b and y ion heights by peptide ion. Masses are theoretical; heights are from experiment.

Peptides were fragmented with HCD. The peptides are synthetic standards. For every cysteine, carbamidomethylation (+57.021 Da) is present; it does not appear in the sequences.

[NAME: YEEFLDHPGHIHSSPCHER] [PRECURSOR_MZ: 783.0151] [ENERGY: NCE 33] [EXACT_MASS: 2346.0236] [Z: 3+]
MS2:
175.119 150 [y_1], 293.113 670 [b_2]
349.656 20 [y_5++], 422.156 380 [b_3]
441.220 40 [y_3], 505.217 250 [y_8++]
561.759 50 [y_9++], 569.224 100 [b_4]
601.251 20 [y_4], 613.267 60 [b_10++]
630.289 100 [y_10++], 658.799 130 [y_11++]
698.304 390 [y_5], 707.326 1000 [y_12++]
738.339 50 [b_12++], 775.855 540 [y_13++]
781.855 20 [b_13++], 785.336 250 [y_6]
797.335 40 [b_6], 825.371 40 [b_14++]
833.369 360 [y_14++], 872.368 630 [y_7]
889.911 330 [y_15++], 934.394 110 [b_7]
963.445 330 [y_16++], 1009.427 480 [y_8]
1027.966 400 [y_17++], 1092.487 110 [y_18++]
1122.511 110 [y_9], 1225.527 90 [b_10]
1259.570 60 [y_10], 1316.591 60 [y_11]
1338.611 80 [b_11], 1413.644 160 [y_12]

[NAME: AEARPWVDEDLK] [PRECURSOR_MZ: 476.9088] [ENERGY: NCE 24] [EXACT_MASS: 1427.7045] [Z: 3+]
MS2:
147.113 40 [y_1], 201.087 160 [b_2]
260.197 160 [y_2], 356.182 20 [b_6++]
375.224 10 [y_3], 405.716 20 [b_7++]
428.225 20 [b_4], 501.251 10 [y_8++]
504.266 40 [y_4], 579.301 40 [y_9++]
614.820 1000 [y_10++], 619.293 150 [y_5]
679.341 300 [y_11++], 711.357 70 [b_6]
718.362 30 [y_6], 810.426 20 [b_7]
1001.494 10 [y_8]

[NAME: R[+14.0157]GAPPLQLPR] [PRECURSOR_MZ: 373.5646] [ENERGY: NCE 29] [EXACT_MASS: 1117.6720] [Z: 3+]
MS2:
175.119 80 [y_1], 198.621 180 [b_4++]
228.146 10 [b_2], 247.148 50 [b_5++]
272.172 140 [y_2], 299.183 1000 [b_3]
385.256 140 [y_3], 396.235 210 [b_4]
513.314 420 [y_4], 606.372 90 [b_6]
626.398 110 [y_5], 723.451 70 [y_6]
734.431 20 [b_7]

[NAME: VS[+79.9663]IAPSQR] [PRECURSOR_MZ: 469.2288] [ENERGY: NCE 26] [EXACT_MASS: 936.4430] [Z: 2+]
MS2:
175.119 30 [y_1], 244.135 150 [y_4++]
267.074 100 [b_2], 279.653 70 [y_5++]
336.195 10 [y_6++], 380.158 50 [b_3]
390.210 20 [y_3], 451.195 70 [b_4]
487.262 1000 [y_4], 558.299 520 [y_5]
671.383 210 [y_6], 838.382 120 [y_7]